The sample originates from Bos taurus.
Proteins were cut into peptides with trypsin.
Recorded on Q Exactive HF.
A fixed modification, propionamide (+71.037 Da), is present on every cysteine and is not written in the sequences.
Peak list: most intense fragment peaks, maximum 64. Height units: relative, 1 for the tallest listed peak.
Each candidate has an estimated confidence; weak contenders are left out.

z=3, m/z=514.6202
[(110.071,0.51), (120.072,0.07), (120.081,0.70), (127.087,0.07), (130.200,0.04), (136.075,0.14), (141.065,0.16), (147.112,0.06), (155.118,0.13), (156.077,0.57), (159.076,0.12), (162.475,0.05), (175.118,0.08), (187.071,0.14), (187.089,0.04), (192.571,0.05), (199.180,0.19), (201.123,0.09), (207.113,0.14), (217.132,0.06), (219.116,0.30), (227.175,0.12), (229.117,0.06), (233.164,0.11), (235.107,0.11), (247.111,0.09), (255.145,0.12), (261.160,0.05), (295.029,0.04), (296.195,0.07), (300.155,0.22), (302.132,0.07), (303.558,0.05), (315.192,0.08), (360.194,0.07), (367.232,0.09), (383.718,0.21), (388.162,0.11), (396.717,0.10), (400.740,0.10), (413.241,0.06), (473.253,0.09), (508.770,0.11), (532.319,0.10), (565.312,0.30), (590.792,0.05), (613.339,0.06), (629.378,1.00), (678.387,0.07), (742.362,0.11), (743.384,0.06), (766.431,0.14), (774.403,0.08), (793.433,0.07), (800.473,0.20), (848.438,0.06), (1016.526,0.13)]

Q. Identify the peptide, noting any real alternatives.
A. ADLILSYHPPIFR
Reliability: very strong

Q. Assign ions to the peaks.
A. 629.38 (y5), 120.08 (imm. F), 110.07 (imm. H), 565.31 (y9 2+), 300.16 (b3), 383.72 (y6 2+), 199.18 (LI-CO internal), 136.08 (imm. Y), 766.43 (y6), 187.07 (b2), 1016.53 (y8), 159.08 (a2), 227.18 (LI internal), 233.16 (IF-CO internal), 508.77 (y8 2+), 388.16 (SYH internal), 532.32 (y4), 201.12 (LS internal), 315.19 (y5 2+), 175.12 (y1), 678.39 (y11 2+), 413.24 (b4), 229.12 (DL internal), 613.34 (y10-NH3 2+), 261.16 (IF internal)

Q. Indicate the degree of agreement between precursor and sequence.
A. Calculated m/z 514.6207 implies an error of -0.9 ppm.

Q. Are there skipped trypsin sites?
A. No, none.